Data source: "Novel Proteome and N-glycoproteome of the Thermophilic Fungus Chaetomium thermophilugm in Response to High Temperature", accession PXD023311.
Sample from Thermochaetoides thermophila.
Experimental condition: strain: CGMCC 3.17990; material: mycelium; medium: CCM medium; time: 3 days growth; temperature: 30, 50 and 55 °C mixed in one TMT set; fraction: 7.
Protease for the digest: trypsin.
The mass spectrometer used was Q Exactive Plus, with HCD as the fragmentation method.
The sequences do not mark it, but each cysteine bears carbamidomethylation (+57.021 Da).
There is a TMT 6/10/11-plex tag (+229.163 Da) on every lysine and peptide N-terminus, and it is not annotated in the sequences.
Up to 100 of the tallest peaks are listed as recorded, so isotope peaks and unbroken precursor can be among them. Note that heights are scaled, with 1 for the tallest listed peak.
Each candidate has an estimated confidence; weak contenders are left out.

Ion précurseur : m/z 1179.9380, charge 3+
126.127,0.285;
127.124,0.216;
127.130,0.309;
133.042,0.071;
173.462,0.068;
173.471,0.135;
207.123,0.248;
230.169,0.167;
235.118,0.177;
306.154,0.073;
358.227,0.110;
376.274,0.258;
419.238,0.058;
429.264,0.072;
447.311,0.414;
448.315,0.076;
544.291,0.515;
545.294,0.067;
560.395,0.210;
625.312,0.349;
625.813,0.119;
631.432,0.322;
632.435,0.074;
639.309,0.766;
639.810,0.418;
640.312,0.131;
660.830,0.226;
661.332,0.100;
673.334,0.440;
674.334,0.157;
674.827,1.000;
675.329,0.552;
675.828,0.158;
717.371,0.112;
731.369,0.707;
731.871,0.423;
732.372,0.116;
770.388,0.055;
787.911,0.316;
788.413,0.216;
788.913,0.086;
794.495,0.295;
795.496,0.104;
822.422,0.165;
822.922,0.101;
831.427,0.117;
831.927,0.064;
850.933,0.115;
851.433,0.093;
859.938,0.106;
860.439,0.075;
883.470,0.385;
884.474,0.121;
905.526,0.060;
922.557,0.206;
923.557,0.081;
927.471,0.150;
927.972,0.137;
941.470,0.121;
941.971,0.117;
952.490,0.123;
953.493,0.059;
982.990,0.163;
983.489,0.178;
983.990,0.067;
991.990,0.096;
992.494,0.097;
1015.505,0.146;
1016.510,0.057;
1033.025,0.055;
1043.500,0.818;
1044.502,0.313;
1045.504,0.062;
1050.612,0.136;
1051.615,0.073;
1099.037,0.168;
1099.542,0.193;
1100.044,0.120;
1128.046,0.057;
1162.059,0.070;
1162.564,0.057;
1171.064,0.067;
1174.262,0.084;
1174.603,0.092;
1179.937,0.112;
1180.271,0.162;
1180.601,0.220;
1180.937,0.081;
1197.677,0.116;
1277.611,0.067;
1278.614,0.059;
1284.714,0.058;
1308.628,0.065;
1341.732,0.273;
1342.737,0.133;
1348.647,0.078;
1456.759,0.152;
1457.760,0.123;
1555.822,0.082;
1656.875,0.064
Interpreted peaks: y1 (376.274), y2 (447.311), y3 (560.395), y4 (631.432), y5 (794.495), y6 (922.557), y7 (1050.612), y8 (1197.677), y9 (1284.714), y10 (1341.732), y11 (1456.759), y12 (1555.822), y13 (1656.875), b1 (358.227), b2 (429.264), b3 (544.291), b4 (673.334), b5 (770.388), b6 (883.470), b7 (1043.500), b9 (1277.611), b9²⁺ (639.309), b10 (1348.647), b10²⁺ (674.827), b11²⁺ (731.369), b12²⁺ (787.911), b13²⁺ (831.427), b14²⁺ (859.938), b15²⁺ (941.470), b16²⁺ (991.990), b18²⁺ (1099.037), b20²⁺ (1171.064), b22²⁺ (1308.628), y6-NH3 (905.526), b13-H2O²⁺ (822.422), b14-H2O²⁺ (850.933), b16-H2O²⁺ (982.990), b20-H2O²⁺ (1162.059), a7 (1015.505), parent³⁺ (1179.937), internal PH-CO (207.123), internal PH (235.118), internal PHA (306.154), internal PHAL (419.238), imm. C(cam) (133.042), tag ion (230.169), reporter (126.127), reporter (127.124), reporter (127.130), y2 isotope (448.315), b3 isotope (545.294), y4 isotope (632.435), b9²⁺ isotope (639.810), b9²⁺ 2nd isotope (640.312), b4 isotope (674.334), b10²⁺ isotope (675.329), b10²⁺ 2nd isotope (675.828), b11²⁺ isotope (731.871), b11²⁺ 2nd isotope (732.372), b12²⁺ isotope (788.413), b12²⁺ 2nd isotope (788.913), y5 isotope (795.496), b13-H2O²⁺ isotope (822.922), b13²⁺ isotope (831.927), b14-H2O²⁺ isotope (851.433), b14²⁺ isotope (860.439), b6 isotope (884.474), y6 isotope (923.557), b15²⁺ isotope (941.971), b16-H2O²⁺ isotope (983.489), b16-H2O²⁺ 2nd isotope (983.990), b16²⁺ isotope (992.494), a7 isotope (1016.510), b7 isotope (1044.502), b7 2nd isotope (1045.504), y7 isotope (1051.615), b18²⁺ isotope (1099.542), b18²⁺ 2nd isotope (1100.044), b20-H2O²⁺ isotope (1162.564), parent³⁺ isotope (1180.271), parent³⁺ 2nd isotope (1180.601), parent³⁺ 3rd isotope (1180.937), b9 isotope (1278.614), y10 isotope (1342.737), y11 isotope (1457.760)
Candidates, best first:
1) QADEPLCPHALLSGYTVDGSFQQYAIAK (confidence 99%)
Mods: only the fixed ones
Calculated monoisotopic mass: 3536.8016 Da
Mass error: -2.6 ppm
Explained intensity: 90%
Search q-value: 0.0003
Protein's organism: Chaetomium thermophilum
Order not shown by the fragments: P8-H9